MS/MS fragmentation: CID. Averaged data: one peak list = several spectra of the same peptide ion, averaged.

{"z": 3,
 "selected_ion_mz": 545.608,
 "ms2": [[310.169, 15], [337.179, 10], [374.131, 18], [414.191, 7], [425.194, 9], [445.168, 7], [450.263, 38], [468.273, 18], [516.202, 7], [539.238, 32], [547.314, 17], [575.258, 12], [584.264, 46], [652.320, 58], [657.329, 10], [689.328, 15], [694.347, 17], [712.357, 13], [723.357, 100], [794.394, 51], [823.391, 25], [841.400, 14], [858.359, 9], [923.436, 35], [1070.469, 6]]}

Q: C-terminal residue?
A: It is lysine (K).

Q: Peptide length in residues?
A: Peptide length = 14 residues.

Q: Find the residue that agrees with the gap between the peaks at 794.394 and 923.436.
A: Gap 129.042: glutamate (E), residue mass 129.043.

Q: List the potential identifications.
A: EKPLPM[Oxidation]EAALNDYK - 99%

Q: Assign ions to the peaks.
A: y2 310.169; b3-H2O 337.179; int(PM[Oxidation]E) 374.131; int(ALND) 414.191; y3 425.194; int(PM[Oxidation]EA) 445.168; b4-H2O 450.263; b4 468.273; int(PM[Oxidation]EAA) 516.202; y4 539.238; b5-H2O 547.314; y10-H2O^2 575.258; y10^2 584.264; y5 652.320; y12-CH4SO^2 657.329; y12^2 689.328; b6-H2O 694.347; b6 712.357; y6 723.357; y7 794.394; b7-H2O 823.391; b7 841.400; y8 923.436; y9 1070.469

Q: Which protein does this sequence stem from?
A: 4-hydroxy-7-methoxy-3-oxo-3,4-dihydro-2H-1,4-benzoxazin-2-yl glucoside beta-D-glucosidase 2, chloroplastic (GLU2, Q41761), residues 467 to 480.